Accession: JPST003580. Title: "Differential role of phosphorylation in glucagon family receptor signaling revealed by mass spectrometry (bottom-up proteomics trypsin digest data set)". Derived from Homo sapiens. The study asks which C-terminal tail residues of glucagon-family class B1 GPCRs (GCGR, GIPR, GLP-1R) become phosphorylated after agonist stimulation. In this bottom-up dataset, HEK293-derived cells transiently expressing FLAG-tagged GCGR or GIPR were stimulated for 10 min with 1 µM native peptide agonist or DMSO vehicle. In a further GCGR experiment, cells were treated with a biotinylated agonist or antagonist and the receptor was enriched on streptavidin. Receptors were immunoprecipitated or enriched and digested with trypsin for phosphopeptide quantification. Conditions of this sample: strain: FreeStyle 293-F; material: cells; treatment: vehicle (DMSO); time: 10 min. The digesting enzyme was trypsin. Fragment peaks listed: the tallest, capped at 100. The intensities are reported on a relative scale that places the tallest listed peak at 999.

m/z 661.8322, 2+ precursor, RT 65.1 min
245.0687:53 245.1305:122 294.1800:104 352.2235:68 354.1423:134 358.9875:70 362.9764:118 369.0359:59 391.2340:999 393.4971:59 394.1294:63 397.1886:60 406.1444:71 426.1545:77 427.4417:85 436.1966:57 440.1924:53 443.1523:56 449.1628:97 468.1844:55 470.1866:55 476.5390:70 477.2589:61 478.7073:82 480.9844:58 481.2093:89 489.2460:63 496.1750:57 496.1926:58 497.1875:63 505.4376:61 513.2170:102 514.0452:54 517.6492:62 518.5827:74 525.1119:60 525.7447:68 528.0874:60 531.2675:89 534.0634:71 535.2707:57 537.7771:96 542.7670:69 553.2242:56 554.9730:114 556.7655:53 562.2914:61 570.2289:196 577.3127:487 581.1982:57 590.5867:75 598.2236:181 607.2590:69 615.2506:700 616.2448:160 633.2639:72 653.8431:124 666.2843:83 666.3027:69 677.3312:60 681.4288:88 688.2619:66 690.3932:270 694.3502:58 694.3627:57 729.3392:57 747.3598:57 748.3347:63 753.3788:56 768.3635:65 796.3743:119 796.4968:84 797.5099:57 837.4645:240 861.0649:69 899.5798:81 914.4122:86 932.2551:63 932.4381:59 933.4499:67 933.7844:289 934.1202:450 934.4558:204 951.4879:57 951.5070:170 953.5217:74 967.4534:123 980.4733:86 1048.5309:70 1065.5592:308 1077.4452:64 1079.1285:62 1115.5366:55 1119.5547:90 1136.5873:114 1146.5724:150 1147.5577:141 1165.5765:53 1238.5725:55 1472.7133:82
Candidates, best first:
* [Carbamidomethyl]-EANNFLWPFK (0.70)
* E[Carbamidomethyl]ANNFLWPFK (0.20)
The site of the modification is ambiguous.
Species: Homo sapiens
Measured neutral mass: 1321.650 Da
Fragment annotation under the best match: 294.1800 is y2+ +FK | 391.2340 is y3+ +P | 577.3127 is y4+ +W | 690.3932 is y5+ +L | 837.4645 is y6+ +F | 951.5070 is y7+ +N | 1065.5592 is y8+ +N | 1136.5873 is y9+ +A | 633.2639 is b5+ | 932.4381 is b7+ +LW | 1048.5309 is y8-NH3+ | 1119.5547 is y9-NH3+ | 354.1423 is b3-H2O+ | 468.1844 is b4-H2O+ | 615.2506 is b5-H2O+ | 914.4122 is b7-H2O+ | 489.2460 is internal NNFL | 933.4499 is b7+ iso1